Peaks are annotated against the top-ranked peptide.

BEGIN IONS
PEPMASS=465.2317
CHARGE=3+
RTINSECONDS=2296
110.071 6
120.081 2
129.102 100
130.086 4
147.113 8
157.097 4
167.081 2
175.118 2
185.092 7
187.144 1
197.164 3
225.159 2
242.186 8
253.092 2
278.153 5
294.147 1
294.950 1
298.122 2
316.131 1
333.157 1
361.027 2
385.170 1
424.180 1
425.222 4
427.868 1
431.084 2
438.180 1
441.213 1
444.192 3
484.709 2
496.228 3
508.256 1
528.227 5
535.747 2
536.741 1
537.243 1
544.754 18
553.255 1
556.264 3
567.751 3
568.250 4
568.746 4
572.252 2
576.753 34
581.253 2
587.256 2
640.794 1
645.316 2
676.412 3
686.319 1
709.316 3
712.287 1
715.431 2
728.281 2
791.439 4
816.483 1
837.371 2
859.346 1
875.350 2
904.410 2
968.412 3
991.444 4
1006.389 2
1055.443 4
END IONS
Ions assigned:
147.113  y1 +K
278.153  y2 +M
425.222  y3 +F
572.252  y4 +M[+15.9949]
709.316  y5 +H
837.371  y6 +Q
968.412  y7 +M
484.709  y7++
1055.443  y8 +S
528.227  y8++
576.753  y9++ +P
640.794  y10++ +K
242.186  b2 +LK
129.102  y1-H2O
130.086  y1-NH3
508.256  y4-CH4SO
645.316  y5-CH4SO
904.410  y7-CH4SO
991.444  y8-CH4SO
496.228  y8-CH4SO++
544.754  y9-CH4SO++
567.751  y9-H2O++
225.159  b2-NH3
298.122  internal PSM-H2O
316.131  internal PSM
444.192  internal PSMQ
581.253  internal PSMQH
728.281  internal PSMQHM[+15.9949]
110.071  imm(H)
120.081  imm(F)
Match: LKPSMQHM[+15.9949]FMK (0.80) / LKPSMQHMFM[+15.9949]K (0.15)
From protein: Mitotic checkpoint serine/threonine-protein kinase BUB1 (BUB1, O43683)
Taxon: Homo sapiens
Observed mass: 1392.673 Da

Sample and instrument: Source species: Homo sapiens. Enzymatic digestion was performed using trypsin. The fragments were produced by HCD.